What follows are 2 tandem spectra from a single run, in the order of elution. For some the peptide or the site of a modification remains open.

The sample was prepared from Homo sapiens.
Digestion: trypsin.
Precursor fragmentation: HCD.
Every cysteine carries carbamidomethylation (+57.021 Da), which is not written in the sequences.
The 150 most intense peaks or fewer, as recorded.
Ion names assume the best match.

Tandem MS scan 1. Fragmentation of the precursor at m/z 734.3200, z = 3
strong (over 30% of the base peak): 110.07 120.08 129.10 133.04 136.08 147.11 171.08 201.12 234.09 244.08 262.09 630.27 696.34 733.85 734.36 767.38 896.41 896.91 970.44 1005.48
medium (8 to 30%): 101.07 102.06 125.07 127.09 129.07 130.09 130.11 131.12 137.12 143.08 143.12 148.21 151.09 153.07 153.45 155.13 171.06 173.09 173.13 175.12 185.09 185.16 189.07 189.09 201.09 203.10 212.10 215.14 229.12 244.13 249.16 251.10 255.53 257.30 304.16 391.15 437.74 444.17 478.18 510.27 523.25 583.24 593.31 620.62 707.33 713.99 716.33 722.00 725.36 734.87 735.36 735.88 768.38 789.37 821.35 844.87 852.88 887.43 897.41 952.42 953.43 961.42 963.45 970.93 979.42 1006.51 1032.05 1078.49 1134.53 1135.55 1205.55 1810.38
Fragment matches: 175.12 y1 +R, 510.27 y4 +FTS, 696.34 y5 +W, 767.38 y6 +A, 1005.48 y8 +TH, 1134.53 y9 +E, 1205.55 y10 +A, 852.88 y14 2+, 896.41 y15 2+ +S, 262.09 b2 +CT, 887.43 y7-NH3, 961.42 y16-NH3 2+, 244.08 b2-H2O, 391.15 b3-H2O, 478.18 b4-H2O, 133.04 a1, 234.09 a2, 101.07 immonium Q, 102.06 immonium E, 110.07 immonium H, 120.08 immonium F, 768.38 y6 isotope, 896.91 y15 2+ isotope, 897.41 y15 2+ 2nd isotope
Best candidate: CTFSQENQAETHAWFTSR picked at isotope +1
Estimated confidence: moderate, 70%
Could also be: CTFSQEN[+0.9840]QAETHAWFTSR (very low, 5%); CTFSQENQ[+0.9840]AETHAWFTSR (very low, 5%); CTFSQ[+0.9840]ENQAETHAWFTSR (very low, 5%)
Taxon: Homo sapiens
Observed mass: 2199.938 Da (M+1 peak)

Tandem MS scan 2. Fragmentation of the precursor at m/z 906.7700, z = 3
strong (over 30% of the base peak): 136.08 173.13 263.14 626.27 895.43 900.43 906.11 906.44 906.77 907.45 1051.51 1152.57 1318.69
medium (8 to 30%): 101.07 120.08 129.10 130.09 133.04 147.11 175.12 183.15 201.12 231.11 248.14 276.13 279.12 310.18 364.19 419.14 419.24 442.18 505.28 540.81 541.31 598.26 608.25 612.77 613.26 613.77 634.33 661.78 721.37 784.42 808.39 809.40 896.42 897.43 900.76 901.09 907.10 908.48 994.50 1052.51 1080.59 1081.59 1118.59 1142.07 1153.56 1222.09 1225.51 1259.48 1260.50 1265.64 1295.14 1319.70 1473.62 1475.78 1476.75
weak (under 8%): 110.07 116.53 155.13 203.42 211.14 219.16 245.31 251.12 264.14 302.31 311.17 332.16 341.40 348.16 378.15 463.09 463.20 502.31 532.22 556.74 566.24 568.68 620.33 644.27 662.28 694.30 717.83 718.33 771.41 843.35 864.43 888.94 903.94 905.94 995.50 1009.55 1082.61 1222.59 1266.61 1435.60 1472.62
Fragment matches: 175.12 y1 +R, 419.24 y3 +PF, 634.33 y5 +TN, 721.37 y6 +S, 808.39 y7 +S, 895.43 y8 +S, 994.50 y9 +V, 1051.51 y10 +G, 1152.57 y11 +T, 1265.64 y12 +L, 1475.78 y14 +PL, 864.43 y16 2+ +HD, 1142.07 y21 2+, 1222.09 y22 2+ +C, 276.13 b2 +QF, 419.14 b3-NH3, 532.22 b4-NH3, 1225.51 b10-H2O, 613.26 b10-H2O 2+, 661.78 b11-H2O 2+, 718.33 b12-H2O 2+, 903.94 b16-NH3 2+, 101.07 a1, 248.14 a2, 906.77 prec 3+, 110.07 immonium H, 120.08 immonium F, 133.04 immonium C(cam), 613.77 b10-H2O 2+ isotope, 662.28 b11-H2O 2+ isotope, 809.40 y7 isotope, 907.10 prec 3+ isotope, 995.50 y9 isotope, 1052.51 y10 isotope, 1222.59 y22 2+ isotope
Best candidate: QFCLQ[+0.9840]NAQHDPLLTGVSSSTNPFR
Estimated confidence: very low, 35%
Could also be: QFCLQNAQ[+0.9840]HDPLLTGVSSSTNPFR (very low, 35%); QFCLQN[+0.9840]AQHDPLLTGVSSSTNPFR (very low, 25%)
These differ only in where the modification sits.
Observed mass: 2717.288 Da